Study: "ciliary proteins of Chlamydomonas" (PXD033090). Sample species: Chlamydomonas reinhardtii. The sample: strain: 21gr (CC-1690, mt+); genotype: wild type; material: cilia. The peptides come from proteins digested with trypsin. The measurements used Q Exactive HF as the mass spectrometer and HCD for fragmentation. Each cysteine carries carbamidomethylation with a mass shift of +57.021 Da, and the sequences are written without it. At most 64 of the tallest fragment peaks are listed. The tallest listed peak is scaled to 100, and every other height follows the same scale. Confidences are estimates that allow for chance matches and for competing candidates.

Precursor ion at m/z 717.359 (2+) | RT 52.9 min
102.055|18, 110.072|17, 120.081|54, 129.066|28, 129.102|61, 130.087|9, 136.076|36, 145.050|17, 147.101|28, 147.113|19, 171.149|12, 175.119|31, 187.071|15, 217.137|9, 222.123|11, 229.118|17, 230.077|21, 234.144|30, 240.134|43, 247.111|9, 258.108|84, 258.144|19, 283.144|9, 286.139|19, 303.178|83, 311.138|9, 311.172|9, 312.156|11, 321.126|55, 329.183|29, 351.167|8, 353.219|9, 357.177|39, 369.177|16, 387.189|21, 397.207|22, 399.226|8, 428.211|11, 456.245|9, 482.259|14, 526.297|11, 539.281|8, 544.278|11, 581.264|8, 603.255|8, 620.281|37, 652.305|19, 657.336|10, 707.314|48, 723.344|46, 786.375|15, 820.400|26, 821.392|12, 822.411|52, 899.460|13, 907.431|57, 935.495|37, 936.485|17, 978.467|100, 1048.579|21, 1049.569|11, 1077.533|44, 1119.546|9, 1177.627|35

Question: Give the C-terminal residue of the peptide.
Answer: The residue is arginine (R).

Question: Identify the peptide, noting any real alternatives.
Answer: AGEVVASLSPCTSR (99%)

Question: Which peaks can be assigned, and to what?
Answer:
ion	m/z
imm E	102.055
b2	129.066
y1	175.119
b3	258.108
internal GEV	286.139
a4	329.183
b4	357.177
internal EVVA	399.226
b5	456.245
y5-NH3	603.255
y5	620.281
y6	707.314
y7	820.400
y8	907.431
y9	978.467
y10	1077.533
Probably mixed in: EKELLVAAYDQR (2+), giving b2 258.144, y2 303.178, b3 387.189, y4 581.264, y5 652.305, y6 723.344, y7 822.411, y8 935.495, y9 1048.579, y10 1177.627